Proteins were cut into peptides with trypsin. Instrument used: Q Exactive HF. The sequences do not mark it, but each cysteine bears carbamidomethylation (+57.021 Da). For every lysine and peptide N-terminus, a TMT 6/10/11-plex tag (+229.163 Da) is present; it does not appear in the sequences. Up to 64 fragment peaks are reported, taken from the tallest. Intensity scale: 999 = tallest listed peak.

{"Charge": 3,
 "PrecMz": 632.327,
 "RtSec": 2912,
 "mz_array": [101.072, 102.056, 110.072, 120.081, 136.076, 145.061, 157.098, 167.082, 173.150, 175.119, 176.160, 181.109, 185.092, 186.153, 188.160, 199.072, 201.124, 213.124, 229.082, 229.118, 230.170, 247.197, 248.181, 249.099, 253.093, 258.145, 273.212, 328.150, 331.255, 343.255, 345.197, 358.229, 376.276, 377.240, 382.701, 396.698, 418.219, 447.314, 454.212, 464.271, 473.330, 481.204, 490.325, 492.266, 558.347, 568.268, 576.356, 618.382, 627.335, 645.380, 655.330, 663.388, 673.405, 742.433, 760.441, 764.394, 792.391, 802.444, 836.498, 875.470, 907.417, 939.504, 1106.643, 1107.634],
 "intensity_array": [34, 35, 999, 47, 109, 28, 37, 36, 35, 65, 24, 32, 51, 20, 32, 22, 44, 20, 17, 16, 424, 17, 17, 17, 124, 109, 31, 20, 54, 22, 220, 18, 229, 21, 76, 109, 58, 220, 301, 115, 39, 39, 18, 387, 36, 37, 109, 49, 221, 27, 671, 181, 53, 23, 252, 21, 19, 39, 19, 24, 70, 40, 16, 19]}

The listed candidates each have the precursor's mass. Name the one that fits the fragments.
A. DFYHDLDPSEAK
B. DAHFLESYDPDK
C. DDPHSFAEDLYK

A, that is, DFYHDLDPSEAK. Tally of matched b and y ions: 14 for A, 2 for B and 2 for C.

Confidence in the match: 0.99
Identified fragments: 102.056 (Imm-E) | 110.072 (Imm-H) | 120.081 (Imm-F) | 136.076 (Imm-Y) | 157.098 (PS-CO internal) | 167.082 (PS-H2O internal) | 185.092 (PS internal) | 201.124 (DL-CO internal) | 229.118 (DL internal) | 230.170 (tag ion) | 253.093 (HD internal) | 345.197 (b1+) | 376.276 (y1+) | 396.698 (b4++) | 447.314 (y2+) | 454.212 (b5++) | 464.271 (a2+) | 481.204 (HDLD internal) | 492.266 (b2+) | 558.347 (y3-H2O+) | 568.268 (b7++) | 576.356 (y3+) | 627.335 (a3+) | 645.380 (y4-H2O+) | 655.330 (b3+) | 663.388 (y4+) | 742.433 (y5-H2O+) | 760.441 (y5+) | 764.394 (a4+) | 792.391 (b4+) | 875.470 (y6+) | 907.417 (b5+)